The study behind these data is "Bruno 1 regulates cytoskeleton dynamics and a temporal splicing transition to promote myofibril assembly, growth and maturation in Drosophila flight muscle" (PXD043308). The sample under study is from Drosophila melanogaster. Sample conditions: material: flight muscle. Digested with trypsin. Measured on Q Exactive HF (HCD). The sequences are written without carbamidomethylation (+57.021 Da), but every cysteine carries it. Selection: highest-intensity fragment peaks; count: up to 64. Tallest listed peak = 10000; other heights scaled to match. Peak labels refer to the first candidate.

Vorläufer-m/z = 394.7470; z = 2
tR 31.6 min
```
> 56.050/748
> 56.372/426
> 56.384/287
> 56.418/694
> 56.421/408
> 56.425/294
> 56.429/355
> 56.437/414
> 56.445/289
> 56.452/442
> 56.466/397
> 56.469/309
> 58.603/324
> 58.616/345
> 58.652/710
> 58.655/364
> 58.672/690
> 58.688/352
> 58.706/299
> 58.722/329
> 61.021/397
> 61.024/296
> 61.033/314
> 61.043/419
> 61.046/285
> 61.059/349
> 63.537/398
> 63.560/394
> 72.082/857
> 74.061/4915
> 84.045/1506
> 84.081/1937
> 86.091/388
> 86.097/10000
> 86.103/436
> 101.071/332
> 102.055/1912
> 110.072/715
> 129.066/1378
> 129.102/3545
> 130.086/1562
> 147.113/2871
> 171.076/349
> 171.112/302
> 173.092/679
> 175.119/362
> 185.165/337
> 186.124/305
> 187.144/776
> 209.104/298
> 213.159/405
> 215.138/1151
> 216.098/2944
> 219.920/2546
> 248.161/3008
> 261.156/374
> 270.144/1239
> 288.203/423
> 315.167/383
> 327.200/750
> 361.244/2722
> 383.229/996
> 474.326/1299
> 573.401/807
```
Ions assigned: 86.097 [imm L/I] | 74.061 [a1] | 129.102 [y1-H2O] | 248.161 [y2] | 216.098 [b2] | 147.113 [y1] | 361.244 [y3] | 84.081 [imm K-NH3] | 130.086 [y1-NH3] | 474.326 [y4] | 215.138 [int. LT] | 72.082 [imm V] | 573.401 [y5] | 187.144 [int. LT-CO] | 327.200 [int. NVI] | 213.159 [int. VI] | 315.167 [b3] | 185.165 [int. VI-CO]
Sequence: TNVILTK
Certainty: 99%
Not ruled out: none
Mods: none; Molecular formula: C35H65N9O11; Calculated monoisotopic mass: 787.4804 Da; Share of listed intensity explained: 61%; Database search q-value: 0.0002; Taxon: Drosophila melanogaster; Precursor neutral mass: 787.479 Da; Order taken from the database: T1-N2